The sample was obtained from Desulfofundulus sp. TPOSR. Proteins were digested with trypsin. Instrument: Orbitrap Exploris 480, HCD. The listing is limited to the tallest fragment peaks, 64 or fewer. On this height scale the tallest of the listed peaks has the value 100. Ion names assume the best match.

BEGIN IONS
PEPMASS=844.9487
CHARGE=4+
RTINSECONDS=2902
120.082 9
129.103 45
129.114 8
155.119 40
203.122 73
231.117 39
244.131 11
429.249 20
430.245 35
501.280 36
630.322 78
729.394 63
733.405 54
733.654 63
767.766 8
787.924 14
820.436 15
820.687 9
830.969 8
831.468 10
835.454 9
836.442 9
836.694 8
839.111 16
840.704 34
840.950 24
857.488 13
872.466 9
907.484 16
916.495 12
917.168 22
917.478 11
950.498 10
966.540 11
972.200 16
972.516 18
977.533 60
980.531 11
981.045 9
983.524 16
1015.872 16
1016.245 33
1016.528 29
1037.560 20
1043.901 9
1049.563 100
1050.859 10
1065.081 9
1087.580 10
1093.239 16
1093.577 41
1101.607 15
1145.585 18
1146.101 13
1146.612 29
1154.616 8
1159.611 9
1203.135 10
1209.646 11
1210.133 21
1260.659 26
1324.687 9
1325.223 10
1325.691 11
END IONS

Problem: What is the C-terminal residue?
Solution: R (arginine).

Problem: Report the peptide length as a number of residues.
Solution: Number of residues: 30.

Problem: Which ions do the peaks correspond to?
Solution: 120.08 = Imm-F, 129.11 = Imm-R, 203.12 = a(2), 231.12 = b(2), 244.13 = int. DK, 429.25 = y(8)^2, 430.25 = y(4), 501.28 = y(5), 630.32 = y(6), 729.39 = y(7), 840.70 = p-NH3^4, 840.95 = p-NH3^4+i, 857.49 = y(8), 872.47 = b(15)^2, 907.48 = y(24)^3, 916.50 = b(24)^3, 972.52 = y(9), 977.53 = y(26)^3, 1015.87 = y(27)^3, 1049.56 = y(28)^3, 1065.08 = b(19)^2, 1093.24 = y(29)^3, 1093.58 = y(29)^3+i, 1146.61 = b(20)^2, 1203.14 = b(21)^2, 1260.66 = b(22)^2, 1324.69 = b(23)^2, 1325.22 = y(23)^2

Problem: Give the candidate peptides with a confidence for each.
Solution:
- VMTDPIADFLTRIRNANTVYLDKVEAPASR (almost certain)

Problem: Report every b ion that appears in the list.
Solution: b2, b15, b19, b20, b21, b22, b23 and b24.